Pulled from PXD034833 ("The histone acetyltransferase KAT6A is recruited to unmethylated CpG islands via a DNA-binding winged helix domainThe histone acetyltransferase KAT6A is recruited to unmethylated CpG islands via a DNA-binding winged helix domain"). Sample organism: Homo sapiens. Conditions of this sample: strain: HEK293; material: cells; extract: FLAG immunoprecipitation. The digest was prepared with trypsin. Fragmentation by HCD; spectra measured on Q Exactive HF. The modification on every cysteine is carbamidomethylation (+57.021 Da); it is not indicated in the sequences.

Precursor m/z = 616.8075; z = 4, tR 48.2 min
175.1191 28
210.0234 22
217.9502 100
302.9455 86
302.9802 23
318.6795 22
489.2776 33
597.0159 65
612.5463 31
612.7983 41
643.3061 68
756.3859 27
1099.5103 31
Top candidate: VREEEIEVDSRVADNSFDAKR (confidence 0.90)
PTMs: none
Calculated monoisotopic mass: 2463.1990 Da
Intensity explained: 49%
Cleavages seen: 6 of 20
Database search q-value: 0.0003
Source protein: Nucleolar and coiled-body phosphoprotein 1 (NOLC1, Q14978)
Position in protein: 628-648
Organism: Homo sapiens
Precursor neutral mass: 2463.201 Da
Order not shown by the fragments: V1-E5, E7-D9, S10-S16, D18-K20
Peak annotations:
- 175.12: y1
- 489.28: y4
- 318.68: y5^2+
- 643.31: b5
- 756.39: b6
- 1099.51: b9
- 612.55: precursor-17^4+
- 612.80: precursor-17^4+ 13C